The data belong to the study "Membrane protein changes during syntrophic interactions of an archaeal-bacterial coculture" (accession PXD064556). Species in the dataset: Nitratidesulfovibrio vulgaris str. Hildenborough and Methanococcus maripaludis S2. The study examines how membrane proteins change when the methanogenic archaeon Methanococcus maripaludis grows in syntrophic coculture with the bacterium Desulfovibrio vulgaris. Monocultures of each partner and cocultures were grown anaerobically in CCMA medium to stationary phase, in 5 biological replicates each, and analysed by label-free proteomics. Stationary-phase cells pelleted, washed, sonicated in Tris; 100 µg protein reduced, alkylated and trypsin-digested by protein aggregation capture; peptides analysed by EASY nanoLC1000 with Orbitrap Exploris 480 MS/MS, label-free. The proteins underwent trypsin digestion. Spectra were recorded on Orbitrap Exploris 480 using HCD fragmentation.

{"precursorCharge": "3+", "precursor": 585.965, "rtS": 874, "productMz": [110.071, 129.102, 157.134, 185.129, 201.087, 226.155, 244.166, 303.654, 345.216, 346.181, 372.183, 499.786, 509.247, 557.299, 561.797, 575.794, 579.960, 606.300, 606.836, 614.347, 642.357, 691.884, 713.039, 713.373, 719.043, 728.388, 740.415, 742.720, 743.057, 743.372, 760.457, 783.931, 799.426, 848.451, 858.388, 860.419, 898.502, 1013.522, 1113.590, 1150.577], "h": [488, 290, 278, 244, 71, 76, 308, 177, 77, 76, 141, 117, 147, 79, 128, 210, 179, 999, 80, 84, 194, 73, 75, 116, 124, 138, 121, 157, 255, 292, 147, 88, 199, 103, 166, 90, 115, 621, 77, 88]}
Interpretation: VRGVAMNAVDHPYGGGR
Certainty: 0.99
Theoretical neutral mass: 1754.8635 Da | Cleavages seen: 8 of 16 | Organism: Methanococcus maripaludis | Precursor neutral mass: 1754.873 Da | Order not fixed by the main ion series: V1-M6, G14-R17
Peak annotations: 110.07 [imm(H)], 303.65 [y6++], 346.18 [y4], 372.18 [y7++], 509.25 [y5], 575.79 [b11++], 579.96 [p-H2O+++], 606.30 [y6], 614.35 [b6], 728.39 [b7], 799.43 [b8], 858.39 [y8], 898.50 [b9], 1013.52 [b10], 1150.58 [b11]
Likely interfering peptide: IAEMAKESPVAVDTHSTVKTPK (4+, m/z 585.56): 185.13 [b2], 244.17 [y2], 345.22 [y3], 760.46 [y7], 860.42 [b8], 1113.59 [y10]